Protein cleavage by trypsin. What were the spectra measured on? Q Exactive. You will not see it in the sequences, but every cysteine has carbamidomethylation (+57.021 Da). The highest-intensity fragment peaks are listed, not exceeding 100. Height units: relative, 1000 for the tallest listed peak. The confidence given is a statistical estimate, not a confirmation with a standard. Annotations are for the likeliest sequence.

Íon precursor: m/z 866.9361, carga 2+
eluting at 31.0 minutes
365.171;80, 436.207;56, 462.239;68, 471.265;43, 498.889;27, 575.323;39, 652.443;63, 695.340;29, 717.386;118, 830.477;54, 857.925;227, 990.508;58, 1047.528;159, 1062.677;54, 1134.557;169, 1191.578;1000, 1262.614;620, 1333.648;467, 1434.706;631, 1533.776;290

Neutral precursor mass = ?
With 1.00728 as the proton mass, (m/z − 1.00728) × 2 = 1731.858 Da.

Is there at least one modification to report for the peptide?
Nope.

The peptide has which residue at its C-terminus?
R, that is, arginine.

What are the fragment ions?
y4 (462.239), y5 (575.323), y7 (717.386), y8 (830.477), y9 (990.508), y10 (1047.528), y11 (1134.557), y12 (1191.578), y13 (1262.614), y14 (1333.648), y15 (1434.706), y16 (1533.776), b5 (471.265), prec-H2O++ (857.925)

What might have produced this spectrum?
QAVTAAGSGCIAALSAER - 99%

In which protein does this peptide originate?
NADPH-dependent thioredoxin reductase 3 (NTRC, O22229), residues 372 to 389; the same sequence is also encoded elsewhere (other genes: 2).

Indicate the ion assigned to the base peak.
The peak at m/z 1191.578 is assigned to y12, which represents the last 12 residues (GSGCIAALSAER), charge 1+.